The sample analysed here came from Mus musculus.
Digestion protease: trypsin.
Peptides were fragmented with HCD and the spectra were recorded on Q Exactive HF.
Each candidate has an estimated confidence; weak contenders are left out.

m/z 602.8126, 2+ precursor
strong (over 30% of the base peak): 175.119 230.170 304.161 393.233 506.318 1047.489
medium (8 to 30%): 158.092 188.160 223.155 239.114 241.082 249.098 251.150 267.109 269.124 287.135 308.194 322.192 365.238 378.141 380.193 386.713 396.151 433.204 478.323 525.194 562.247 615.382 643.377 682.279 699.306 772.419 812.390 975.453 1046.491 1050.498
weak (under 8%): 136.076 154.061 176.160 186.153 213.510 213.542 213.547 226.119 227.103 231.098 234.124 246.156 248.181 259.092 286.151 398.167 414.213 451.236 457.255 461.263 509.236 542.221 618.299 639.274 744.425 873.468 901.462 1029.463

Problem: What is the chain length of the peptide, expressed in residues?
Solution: 7 residues.

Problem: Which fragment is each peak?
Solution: 175.119 y1, 304.161 y2, 433.204 y3, 562.247 y4, 699.306 y5, 812.390 y6, 393.233 b1, 506.318 b2, 643.377 b3, 772.419 b4, 386.713 b4 2+, 901.462 b5, 451.236 b5 2+, 158.092 y1-NH3, 286.151 y2-H2O, 287.135 y2-NH3, 682.279 y5-NH3, 365.238 a1, 478.323 a2, 615.382 a3, 744.425 a4, 873.468 a5, 223.155 int(LH-CO), 231.098 int(EE-CO), 239.114 int(HE-CO), 241.082 int(EE-H2O), 249.098 int(HE-H2O), 251.150 int(LH), 259.092 int(EE), 267.109 int(HE), 378.141 int(HEE-H2O), 380.193 int(LHE), 396.151 int(HEE), 509.236 int(LHEE), 525.194 int(HEEE), 136.076 Y immonium, 230.170 cleaved tag

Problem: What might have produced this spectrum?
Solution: (tmt)-YLHEEER (firm)

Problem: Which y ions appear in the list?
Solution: y1, y2, y3, y4, y5 and y6.